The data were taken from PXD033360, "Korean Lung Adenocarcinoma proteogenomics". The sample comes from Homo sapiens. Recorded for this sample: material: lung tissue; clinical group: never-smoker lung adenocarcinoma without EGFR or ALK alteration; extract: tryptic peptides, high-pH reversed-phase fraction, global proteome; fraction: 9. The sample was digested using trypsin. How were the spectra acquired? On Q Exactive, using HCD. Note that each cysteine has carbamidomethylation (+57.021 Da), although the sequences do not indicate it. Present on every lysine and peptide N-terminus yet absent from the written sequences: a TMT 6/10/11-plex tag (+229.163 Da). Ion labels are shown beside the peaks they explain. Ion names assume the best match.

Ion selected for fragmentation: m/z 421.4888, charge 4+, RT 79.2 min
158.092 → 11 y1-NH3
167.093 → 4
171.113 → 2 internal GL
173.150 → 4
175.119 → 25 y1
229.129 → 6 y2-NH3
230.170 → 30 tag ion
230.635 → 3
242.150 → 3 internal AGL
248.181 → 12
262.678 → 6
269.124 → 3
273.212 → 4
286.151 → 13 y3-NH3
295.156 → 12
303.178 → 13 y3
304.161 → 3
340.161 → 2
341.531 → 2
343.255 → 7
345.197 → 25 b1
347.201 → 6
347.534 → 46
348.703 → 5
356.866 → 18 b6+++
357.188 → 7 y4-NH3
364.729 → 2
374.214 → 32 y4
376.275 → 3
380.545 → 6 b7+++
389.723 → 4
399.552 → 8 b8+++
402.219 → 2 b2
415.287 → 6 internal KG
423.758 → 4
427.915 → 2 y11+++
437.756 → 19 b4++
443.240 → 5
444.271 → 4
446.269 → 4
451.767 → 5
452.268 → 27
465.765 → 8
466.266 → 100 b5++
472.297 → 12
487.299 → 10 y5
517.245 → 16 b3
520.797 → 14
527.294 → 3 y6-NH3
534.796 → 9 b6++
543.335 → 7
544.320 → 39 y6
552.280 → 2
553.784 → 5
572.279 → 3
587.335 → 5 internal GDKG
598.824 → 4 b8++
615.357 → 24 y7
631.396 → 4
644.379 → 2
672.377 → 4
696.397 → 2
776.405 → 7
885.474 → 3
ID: N(+0.98)GDKGHAGLAGAR 99%
Modifications: deamidation on N1 | Elemental formula: C65[13C]8H121N21[15N]2O22 | Theoretical neutral mass: 1681.9266 Da | Error: -0.3 ppm | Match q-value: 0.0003 | Protein's organism: Homo sapiens | Neutral mass: 1681.926 Da